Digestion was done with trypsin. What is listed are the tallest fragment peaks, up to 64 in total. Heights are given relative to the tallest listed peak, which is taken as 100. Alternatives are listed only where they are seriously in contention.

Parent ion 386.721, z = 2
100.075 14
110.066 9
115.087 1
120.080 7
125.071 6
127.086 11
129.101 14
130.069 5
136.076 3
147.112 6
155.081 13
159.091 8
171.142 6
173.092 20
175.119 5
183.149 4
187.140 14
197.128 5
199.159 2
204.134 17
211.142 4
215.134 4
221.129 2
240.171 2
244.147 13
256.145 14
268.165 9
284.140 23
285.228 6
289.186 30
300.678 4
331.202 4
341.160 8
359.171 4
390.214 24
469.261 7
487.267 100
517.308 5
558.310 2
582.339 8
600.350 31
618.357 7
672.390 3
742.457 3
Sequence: ATLPWGK [0.99]
Molecular formula: C37H57N9O9; Intensity explained: 61%; Bond coverage: 5 of 6; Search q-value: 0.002; Neutral mass: 771.427 Da; Stretches of unproven order: A1-T2
Identified fragments:
147.112 → y1
204.134 → y2
390.214 → y3
487.267 → y4
600.350 → y5
300.678 → y5^2
173.092 → b2
129.101 → y1-H2O
155.081 → b2-H2O
268.165 → b3-H2O
183.149 → int(LP-CO)
211.142 → int(LP)
256.145 → int(PW-CO)
284.140 → int(PW)
341.160 → int(PWG)
159.091 → immonium W